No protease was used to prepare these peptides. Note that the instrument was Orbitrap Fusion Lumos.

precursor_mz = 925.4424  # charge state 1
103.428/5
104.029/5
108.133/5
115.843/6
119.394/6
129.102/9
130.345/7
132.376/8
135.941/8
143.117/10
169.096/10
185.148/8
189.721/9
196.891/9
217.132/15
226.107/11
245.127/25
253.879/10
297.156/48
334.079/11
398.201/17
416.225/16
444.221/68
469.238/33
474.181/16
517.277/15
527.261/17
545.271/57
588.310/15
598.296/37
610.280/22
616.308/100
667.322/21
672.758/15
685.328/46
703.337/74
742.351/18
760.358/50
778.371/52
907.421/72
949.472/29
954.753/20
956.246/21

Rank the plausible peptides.
FPAQTASGF, very strong, 99%

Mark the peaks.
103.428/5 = none
104.029/5 = none
108.133/5 = none
115.843/6 = none
119.394/6 = none
129.102/9 = none
130.345/7 = none
132.376/8 = none
135.941/8 = none
143.117/10 = none
169.096/10 = internal PA
185.148/8 = none
189.721/9 = none
196.891/9 = none
217.132/15 = a2+
226.107/11 = none
245.127/25 = b2+
253.879/10 = none
297.156/48 = internal PAQ
334.079/11 = none
398.201/17 = internal PAQT
416.225/16 = a4+
444.221/68 = b4+
469.238/33 = internal PAQTA
474.181/16 = none
517.277/15 = a5+
527.261/17 = b5-H2O+
545.271/57 = b5+
588.310/15 = a6+
598.296/37 = b6-H2O+
610.280/22 = y6+
616.308/100 = b6+
667.322/21 = none
672.758/15 = none
685.328/46 = b7-H2O+
703.337/74 = b7+
742.351/18 = b8-H2O+
760.358/50 = b8+
778.371/52 = y8+
907.421/72 = prec-H2O+
949.472/29 = none
954.753/20 = none
956.246/21 = none

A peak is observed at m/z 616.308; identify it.
That peak, m/z 616.308, is b6+: the first 6 residues (FPAQTA), charge 1+.

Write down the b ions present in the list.
b2, b4, b5, b6, b7 and b8.